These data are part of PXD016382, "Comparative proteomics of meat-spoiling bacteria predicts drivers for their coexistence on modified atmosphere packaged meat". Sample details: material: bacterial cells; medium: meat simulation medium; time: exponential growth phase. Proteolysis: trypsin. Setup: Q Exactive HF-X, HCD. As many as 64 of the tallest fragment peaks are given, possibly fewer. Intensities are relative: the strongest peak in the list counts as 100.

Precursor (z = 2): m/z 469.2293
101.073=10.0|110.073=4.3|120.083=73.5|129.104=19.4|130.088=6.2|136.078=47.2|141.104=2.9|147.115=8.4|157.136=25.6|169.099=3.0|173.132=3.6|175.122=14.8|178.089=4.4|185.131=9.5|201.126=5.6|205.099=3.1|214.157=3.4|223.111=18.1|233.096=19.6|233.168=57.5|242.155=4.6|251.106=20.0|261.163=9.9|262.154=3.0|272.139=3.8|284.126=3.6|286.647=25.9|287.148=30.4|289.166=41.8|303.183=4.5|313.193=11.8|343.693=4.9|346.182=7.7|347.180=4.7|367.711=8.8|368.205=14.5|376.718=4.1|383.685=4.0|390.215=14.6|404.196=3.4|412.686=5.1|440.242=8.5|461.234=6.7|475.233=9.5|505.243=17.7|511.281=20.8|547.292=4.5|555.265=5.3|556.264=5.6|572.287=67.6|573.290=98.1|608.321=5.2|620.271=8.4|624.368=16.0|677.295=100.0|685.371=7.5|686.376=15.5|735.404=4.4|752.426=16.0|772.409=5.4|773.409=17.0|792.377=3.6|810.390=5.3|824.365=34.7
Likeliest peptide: LFGDDQSR
Estimated probability: 99%
Protein: Transcription antitermination protein NusB (nusB, A0A1D2K6T1)
Taxon: Brochothrix thermosphacta
Measured neutral mass: 936.444 Da
Order taken from the database: none
Peak assignments: 101.073 -> imm. Q, 120.083 -> imm. F, 175.122 -> y1, 233.168 -> a2, 261.163 -> b2, 262.154 -> y2, 390.215 -> y3, 412.686 -> y7(2+), 505.243 -> y4, 620.271 -> y5, 677.295 -> y6, 824.365 -> y7
Looks chimeric with: YSLPADNR, charge 2, m/z 468.24; its peaks: 251.106 -> b2, 289.166 -> y2, 404.196 -> y3, 475.233 -> y4, 572.287 -> y5, 685.371 -> y6, 772.409 -> y7